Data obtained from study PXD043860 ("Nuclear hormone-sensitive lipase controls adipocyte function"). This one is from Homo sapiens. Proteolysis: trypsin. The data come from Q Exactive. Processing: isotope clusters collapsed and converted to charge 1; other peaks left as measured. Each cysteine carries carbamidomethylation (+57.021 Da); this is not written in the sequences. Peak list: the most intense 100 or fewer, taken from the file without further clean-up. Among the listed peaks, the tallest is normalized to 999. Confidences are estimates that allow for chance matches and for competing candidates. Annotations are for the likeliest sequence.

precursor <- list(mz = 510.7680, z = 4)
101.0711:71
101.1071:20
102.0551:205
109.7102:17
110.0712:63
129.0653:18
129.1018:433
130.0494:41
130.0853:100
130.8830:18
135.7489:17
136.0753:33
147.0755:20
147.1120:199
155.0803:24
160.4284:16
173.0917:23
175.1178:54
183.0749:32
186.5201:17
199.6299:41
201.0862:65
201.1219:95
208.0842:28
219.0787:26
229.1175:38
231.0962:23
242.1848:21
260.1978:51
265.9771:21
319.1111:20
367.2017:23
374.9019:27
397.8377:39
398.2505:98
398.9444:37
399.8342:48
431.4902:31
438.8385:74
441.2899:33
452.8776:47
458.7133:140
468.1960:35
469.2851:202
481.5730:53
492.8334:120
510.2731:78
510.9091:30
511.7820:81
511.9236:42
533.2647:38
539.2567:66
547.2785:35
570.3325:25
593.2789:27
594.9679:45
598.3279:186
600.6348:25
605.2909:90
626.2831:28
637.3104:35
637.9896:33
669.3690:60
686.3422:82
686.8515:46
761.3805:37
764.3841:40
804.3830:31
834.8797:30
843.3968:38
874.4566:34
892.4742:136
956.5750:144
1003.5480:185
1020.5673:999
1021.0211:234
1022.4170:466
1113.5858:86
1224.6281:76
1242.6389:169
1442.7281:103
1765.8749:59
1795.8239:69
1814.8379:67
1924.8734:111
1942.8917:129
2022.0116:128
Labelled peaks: 147.1120 -> y1; 533.2647 -> y4; 1113.5858 -> y9; 1242.6389 -> y10; 686.3422 -> y11++; 1442.7281 -> y12; 481.5730 -> y12+++; 398.2505 -> b3; 199.6299 -> b3++; 469.2851 -> b4; 598.3279 -> b5; 669.3690 -> b6; 1765.8749 -> b15; 129.1018 -> y1-H2O; 130.0853 -> y1-NH3; 1224.6281 -> y10-H2O; 441.2899 -> a4; 570.3325 -> a5; 101.0711 -> imm Q; 101.1071 -> imm K; 102.0551 -> imm E
Rank 1: RLQAEAEEQKRPAEEQK, secure
PTMs: none
Elemental formula: C84H142N28O31
Mass error: +1.6 ppm
Explained intensity: 32%
Protein match: LIM domain only protein 7 (LMO7, Q8WWI1)
Location: 1362-1378
Taxon: Homo sapiens
Neutral mass: 2039.043 Da